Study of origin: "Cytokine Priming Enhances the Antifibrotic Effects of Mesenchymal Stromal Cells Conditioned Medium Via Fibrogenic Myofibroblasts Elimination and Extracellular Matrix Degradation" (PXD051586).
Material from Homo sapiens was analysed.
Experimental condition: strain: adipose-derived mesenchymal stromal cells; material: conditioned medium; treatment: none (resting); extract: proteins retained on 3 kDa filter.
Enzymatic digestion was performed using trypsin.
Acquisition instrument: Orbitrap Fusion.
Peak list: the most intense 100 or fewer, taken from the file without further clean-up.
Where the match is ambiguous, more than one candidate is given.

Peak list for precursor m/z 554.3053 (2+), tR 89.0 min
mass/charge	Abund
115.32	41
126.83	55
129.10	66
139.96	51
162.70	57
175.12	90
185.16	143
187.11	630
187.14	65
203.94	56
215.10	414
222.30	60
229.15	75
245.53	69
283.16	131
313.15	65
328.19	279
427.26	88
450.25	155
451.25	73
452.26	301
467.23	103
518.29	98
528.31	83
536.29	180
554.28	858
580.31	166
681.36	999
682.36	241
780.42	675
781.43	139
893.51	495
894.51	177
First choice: N[+0.9840]VLVTLYER
Match probability: 0.98
Calculated monoisotopic mass: 1106.5972 Da | Explained intensity: 63% | Backbone bonds with an ion: 6 of 8 | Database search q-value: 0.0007 | Protein's organism: Homo sapiens | Neutral mass: 1106.596 Da | Stretches of unproven order: N1-V2, Y7-E8
Fragment annotation: 175.12 = y(1), 187.11 = a(2), 215.10 = b(2), 328.19 = b(3), 427.26 = b(4), 467.23 = y(3), 580.31 = y(4), 681.36 = y(5), 682.36 = y(5) M+1, 780.42 = y(6), 781.43 = y(6) M+1, 893.51 = y(7), 894.51 = y(7) M+1